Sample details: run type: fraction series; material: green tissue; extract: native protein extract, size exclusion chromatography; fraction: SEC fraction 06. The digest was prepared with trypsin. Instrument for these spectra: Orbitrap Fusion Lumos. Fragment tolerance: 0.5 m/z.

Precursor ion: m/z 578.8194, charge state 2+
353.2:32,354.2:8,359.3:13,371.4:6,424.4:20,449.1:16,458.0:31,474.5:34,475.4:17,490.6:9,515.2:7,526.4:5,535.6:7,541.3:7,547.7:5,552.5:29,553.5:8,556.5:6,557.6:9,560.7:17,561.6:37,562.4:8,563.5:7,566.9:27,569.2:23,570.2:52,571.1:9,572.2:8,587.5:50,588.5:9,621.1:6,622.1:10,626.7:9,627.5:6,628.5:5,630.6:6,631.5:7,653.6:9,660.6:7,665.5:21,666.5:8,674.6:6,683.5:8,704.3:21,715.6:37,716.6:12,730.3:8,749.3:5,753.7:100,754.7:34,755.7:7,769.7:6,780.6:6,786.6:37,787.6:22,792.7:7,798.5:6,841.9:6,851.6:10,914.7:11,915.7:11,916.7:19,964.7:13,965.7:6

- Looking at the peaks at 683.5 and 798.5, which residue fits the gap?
  They sit 115.0 apart, and that matches aspartate (D) (residue mass 115.0).

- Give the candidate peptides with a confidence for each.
  ELQAQLDALR
Assignment confidence: very high

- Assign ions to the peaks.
  359.3 [y3], 474.5 [y4], 587.5 [y5], 715.6 [y6], 786.6 [y7], 914.7 [y8], 458.0 [y8^2], 371.4 [b3], 683.5 [b6], 798.5 [b7], 769.7 [y7-17], 353.2 [b3-18], 424.4 [b4-18], 552.5 [b5-18], 665.5 [b6-18], 780.6 [b7-18], 851.6 [b8-18], 964.7 [b9-18], 570.2 [prec-18^2], 588.5 [y5 isotope], 666.5 [b6-18 isotope], 716.6 [y6 isotope], 787.6 [y7 isotope]

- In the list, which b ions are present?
  b3, b6 and b7.

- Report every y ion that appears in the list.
  y3, y4, y5, y6, y7 and y8.

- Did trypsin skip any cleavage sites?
  Missed cleavages: none.

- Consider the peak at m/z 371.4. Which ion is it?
  m/z 371.4 is due to b3, that is, the first 3 residues (ELQ), charge 1+.